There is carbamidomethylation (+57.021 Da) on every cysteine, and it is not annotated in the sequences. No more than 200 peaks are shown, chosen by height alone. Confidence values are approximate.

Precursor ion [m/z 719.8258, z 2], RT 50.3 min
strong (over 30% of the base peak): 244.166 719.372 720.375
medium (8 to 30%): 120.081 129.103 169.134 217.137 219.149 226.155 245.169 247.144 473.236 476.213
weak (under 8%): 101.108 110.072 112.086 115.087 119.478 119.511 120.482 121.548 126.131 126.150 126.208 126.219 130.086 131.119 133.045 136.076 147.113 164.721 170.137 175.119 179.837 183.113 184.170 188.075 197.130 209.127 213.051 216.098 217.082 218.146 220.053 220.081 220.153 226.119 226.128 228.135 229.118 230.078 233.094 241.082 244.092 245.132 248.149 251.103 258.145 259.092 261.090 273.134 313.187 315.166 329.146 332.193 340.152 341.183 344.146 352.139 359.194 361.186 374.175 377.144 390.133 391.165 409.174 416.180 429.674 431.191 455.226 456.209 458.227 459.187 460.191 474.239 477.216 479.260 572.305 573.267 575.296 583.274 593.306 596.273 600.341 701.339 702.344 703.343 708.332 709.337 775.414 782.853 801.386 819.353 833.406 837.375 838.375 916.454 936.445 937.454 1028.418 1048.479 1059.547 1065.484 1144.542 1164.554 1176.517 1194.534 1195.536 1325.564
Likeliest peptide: IMEEVEDNFNAK (confidence 0.90)
Modified residues: none
Chemical formula: C61H95N15O23S
Calculated monoisotopic mass: 1437.6446 Da
Precursor error: -5.2 ppm
Bond coverage: 10 of 11
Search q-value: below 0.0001
Source protein: Large ribosomal subunit protein mL55 (mRpL55, Q9VE04)
Protein's organism: Drosophila melanogaster
Fragment assignments:
217.137: a2
129.103: y1-H2O
120.081: imm F
147.113: y1
837.375: y7
936.445: y8
1194.534: y10
245.132: b2
708.332: y6
593.306: y5
1065.484: y9
130.086: y1-NH3
374.175: b3
838.375: y7 M+1
332.193: y3
1195.536: y10 M+1
479.260: y4
937.454: y8 M+1
315.166: y3-NH3
709.337: y6 M+1
101.108: imm K
1176.517: y10-H2O
1325.564: y11

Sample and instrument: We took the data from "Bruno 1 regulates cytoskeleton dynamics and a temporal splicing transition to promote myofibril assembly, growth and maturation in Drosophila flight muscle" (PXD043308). The origin of the sample is Drosophila melanogaster. Experimental condition: material: flight muscle. Digestion of the proteins employed trypsin. MS instrument: Q Exactive HF | fragmentation: HCD.